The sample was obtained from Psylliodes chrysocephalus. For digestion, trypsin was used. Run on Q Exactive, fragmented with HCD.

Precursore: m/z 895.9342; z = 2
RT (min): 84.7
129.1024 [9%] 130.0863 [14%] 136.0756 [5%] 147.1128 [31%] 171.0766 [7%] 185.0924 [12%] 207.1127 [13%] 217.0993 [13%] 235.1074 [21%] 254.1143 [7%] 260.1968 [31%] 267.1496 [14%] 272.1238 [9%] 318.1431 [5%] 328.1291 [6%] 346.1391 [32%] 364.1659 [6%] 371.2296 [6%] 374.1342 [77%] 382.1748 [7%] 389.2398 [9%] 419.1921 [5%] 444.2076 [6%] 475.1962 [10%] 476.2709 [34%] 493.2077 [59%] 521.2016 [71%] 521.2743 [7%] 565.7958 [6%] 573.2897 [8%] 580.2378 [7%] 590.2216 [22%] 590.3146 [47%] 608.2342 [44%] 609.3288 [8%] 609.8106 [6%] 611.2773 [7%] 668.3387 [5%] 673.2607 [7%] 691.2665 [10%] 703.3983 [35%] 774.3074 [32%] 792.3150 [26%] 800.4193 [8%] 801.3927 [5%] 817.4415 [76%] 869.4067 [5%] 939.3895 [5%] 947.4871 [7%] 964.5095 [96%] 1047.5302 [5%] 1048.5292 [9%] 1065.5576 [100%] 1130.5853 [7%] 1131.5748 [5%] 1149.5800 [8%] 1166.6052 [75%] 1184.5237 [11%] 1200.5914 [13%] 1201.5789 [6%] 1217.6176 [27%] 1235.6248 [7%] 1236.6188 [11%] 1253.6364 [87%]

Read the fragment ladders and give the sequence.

Charge 2+ and m/z 895.9342 put the neutral mass of the precursor at 1789.854 Da.

Stepping through the y ions from the C-terminus, beginning from water plus a proton (19.018):
y1 147.1128: +128.0950 = K
y2 260.1968: +113.0840 = L/I
y3 389.2398: +129.0430 = E
y4 476.2709: +87.0311 = S
y5 590.3146: +114.0437 = N
y6 703.3983: +113.0837 = L/I
y7 817.4415: +114.0432 = N
y8 964.5095: +147.0680 = F
y9 1065.5576: +101.0481 = T
y10 1166.6052: +101.0476 = T
y11 1253.6364: +87.0312 = S
How far from the last y ion to MH+? 537.22 = an unresolved gap

Result: <537.22>STTFNLNSELK, incomplete where a mass is shown. Read L as L or I.

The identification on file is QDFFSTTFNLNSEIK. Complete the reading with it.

537.22 = QDFF (calculated 537.222)
Its calculated mass is 1789.852 Da, and the precursor gives 1789.854.

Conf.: secure
Identified fragments: 129.1024 [y1-H2O] | 130.0863 [y1-NH3] | 147.1128 [y1] | 207.1127 [int(FS-CO)] | 217.0993 [int(FS-H2O)] | 235.1074 [int(FS)] | 260.1968 [y2] | 364.1659 [int(FFS-H2O)] | 371.2296 [y3-H2O] | 374.1342 [b3-NH3] | 382.1748 [int(FFS)] | 389.2398 [y3] | 444.2076 [int(LNSE)] | 476.2709 [y4] | 521.2016 [b4-NH3] | 573.2897 [y5-NH3] | 590.3146 [y5] | 608.2342 [b5-NH3] | 703.3983 [y6] | 800.4193 [y7-NH3] | 817.4415 [y7] | 947.4871 [y8-NH3] | 964.5095 [y8] | 1048.5292 [y9-NH3] | 1065.5576 [y9] | 1149.5800 [y10-NH3] | 1166.6052 [y10] | 1184.5237 [b10-NH3] | 1235.6248 [y11-H2O] | 1236.6188 [y11-NH3] | 1253.6364 [y11]